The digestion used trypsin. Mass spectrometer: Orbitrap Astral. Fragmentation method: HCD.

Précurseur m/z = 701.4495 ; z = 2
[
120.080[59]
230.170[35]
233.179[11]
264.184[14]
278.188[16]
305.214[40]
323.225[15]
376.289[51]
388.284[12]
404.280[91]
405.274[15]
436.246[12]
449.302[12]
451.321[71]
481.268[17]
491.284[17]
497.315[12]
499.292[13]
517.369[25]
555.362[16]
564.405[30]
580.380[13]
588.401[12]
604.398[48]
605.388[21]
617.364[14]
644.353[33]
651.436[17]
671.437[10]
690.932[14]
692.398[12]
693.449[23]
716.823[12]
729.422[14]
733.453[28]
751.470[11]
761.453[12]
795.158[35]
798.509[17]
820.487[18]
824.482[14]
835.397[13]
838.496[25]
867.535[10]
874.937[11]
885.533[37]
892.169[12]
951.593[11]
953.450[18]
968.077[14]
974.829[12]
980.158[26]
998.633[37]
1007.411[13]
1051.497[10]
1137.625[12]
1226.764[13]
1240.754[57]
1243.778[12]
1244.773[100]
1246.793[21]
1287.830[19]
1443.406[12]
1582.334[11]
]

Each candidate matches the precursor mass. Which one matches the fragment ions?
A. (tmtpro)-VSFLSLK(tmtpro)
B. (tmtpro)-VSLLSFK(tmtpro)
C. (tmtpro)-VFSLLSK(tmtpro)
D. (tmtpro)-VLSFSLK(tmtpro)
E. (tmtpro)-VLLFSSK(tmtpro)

Final answer: D, (tmtpro)-VLSFSLK(tmtpro). Per candidate, the matched b and y ions number 8 for A, 6 for B, 6 for C, 12 for D and 6 for E.

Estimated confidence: very high, 99%
Peak annotations: 120.08 is imm F; 305.21 is intact tag; 376.29 is a1; 404.28 is b1; 451.32 is y1; 517.37 is b2; 564.41 is y2; 604.40 is b3; 651.44 is y3; 733.45 is b4-H2O; 751.47 is b4; 798.51 is y4; 820.49 is b5-H2O; 838.50 is b5; 867.54 is y5-H2O; 885.53 is y5; 951.59 is b6; 998.63 is y6